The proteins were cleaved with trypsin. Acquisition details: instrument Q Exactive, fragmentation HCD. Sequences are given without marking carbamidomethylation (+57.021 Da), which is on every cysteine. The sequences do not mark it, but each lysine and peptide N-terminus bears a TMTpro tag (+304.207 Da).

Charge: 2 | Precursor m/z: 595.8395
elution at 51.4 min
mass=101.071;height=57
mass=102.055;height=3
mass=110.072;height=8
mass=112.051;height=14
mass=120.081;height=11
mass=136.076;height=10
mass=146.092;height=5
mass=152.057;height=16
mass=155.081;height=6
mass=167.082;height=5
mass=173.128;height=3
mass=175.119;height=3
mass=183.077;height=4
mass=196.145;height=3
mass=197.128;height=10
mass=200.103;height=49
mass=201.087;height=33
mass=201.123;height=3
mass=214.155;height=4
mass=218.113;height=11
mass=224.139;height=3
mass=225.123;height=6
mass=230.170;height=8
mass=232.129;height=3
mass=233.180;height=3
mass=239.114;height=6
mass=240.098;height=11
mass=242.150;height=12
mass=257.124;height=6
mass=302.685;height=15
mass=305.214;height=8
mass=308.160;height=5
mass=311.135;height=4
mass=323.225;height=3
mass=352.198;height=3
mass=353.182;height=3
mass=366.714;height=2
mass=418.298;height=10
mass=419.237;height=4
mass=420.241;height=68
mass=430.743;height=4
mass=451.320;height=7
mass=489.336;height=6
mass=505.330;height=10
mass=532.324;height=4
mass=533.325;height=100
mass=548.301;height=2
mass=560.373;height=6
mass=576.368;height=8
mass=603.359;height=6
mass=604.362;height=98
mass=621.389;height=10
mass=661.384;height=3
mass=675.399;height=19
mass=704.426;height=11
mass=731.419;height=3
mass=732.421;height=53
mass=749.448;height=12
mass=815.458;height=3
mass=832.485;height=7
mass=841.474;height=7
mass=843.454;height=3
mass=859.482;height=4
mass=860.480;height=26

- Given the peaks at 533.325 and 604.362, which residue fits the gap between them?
  Gap: 71.037 | Match: alanine (A) | Residue mass: 71.037

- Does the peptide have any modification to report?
  No, none.

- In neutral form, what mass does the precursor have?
  It comes to 1189.664 Da, via (m/z − 1.00728) × 2.

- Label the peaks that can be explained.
  imm(Q) (101.071), y2-H2O (200.103), y2-NH3 (201.087), int(QL-CO) (214.155), y2 (218.113), int(QL) (242.150), int(QQ) (257.124), whole tag (305.214), b1 (420.241), a2 (505.330), b2 (533.325), a3 (576.368), b3 (604.362), a4 (704.426), b4 (732.421), a5 (832.485), b5-NH3 (843.454), b5 (860.480)

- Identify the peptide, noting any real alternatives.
  DIAQQLQA (0.99)

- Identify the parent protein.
  Perilipin-3 (PLIN3, O60664), residues 332 to 339.

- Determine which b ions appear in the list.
  b1, b2, b3, b4 and b5.

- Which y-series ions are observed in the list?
  y2.